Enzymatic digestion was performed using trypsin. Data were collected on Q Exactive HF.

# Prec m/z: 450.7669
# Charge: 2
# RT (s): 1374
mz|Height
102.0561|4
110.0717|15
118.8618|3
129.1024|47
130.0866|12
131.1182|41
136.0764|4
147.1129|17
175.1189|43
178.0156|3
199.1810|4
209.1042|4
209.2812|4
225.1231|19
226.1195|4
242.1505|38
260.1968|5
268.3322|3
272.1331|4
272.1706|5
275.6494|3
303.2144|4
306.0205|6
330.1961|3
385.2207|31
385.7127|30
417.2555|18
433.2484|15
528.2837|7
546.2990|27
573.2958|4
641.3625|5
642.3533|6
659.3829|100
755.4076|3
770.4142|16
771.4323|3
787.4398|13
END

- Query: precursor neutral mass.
  899.519 Da, the result of (m/z minus 1.00728) times 2.

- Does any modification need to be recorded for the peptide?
  No, there is none to report.

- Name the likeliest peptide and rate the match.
  1. LQLENKR [secure]

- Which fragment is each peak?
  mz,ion
659.3829,y5
175.1189,y1
242.1505,b2
385.2207,y6-H2O++
385.7127,y6-NH3++
546.2990,y4
225.1231,b2-NH3
417.2555,y3
770.4142,y6-NH3
787.4398,y6
528.2837,y4-H2O
642.3533,y5-NH3
641.3625,y5-H2O
303.2144,y2
102.0561,Imm-E
330.1961,y5++

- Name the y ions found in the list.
  y1, y2, y3, y4, y5 and y6.

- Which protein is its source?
  Protein Hook homolog 2 (HOOK2, Q96ED9), residues 464 to 470.